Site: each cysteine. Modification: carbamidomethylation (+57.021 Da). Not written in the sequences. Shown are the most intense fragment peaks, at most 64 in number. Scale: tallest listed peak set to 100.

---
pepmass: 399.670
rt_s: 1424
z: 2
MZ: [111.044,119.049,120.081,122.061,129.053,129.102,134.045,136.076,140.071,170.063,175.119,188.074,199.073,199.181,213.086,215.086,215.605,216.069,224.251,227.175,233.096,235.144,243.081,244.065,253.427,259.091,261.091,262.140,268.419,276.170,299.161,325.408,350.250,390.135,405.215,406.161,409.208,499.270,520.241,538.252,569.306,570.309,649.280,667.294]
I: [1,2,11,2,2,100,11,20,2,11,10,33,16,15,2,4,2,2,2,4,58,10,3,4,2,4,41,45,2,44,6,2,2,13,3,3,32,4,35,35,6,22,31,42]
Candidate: MEEFKD [secure, 99%]
PTMs: none
Elemental formula: C34H51N7O13S
Monoisotopic mass: 797.3266 Da
Share of listed intensity explained: 58%
Bond coverage: 5 of 5
Annotation: y1 134.045; y2 262.140; y3 409.208; y4 538.252; y5 667.294; b2 261.091; b3 390.135; y4-H2O 520.241; y5-H2O 649.280; b2-H2O 243.081; a2 233.096; internal EE 259.091; internal FK 276.170; internal EFK 405.215; internal EEF 406.161; imm F 120.081

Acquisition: The origin of the sample is Homo sapiens. The data were collected using HCD fragmentation.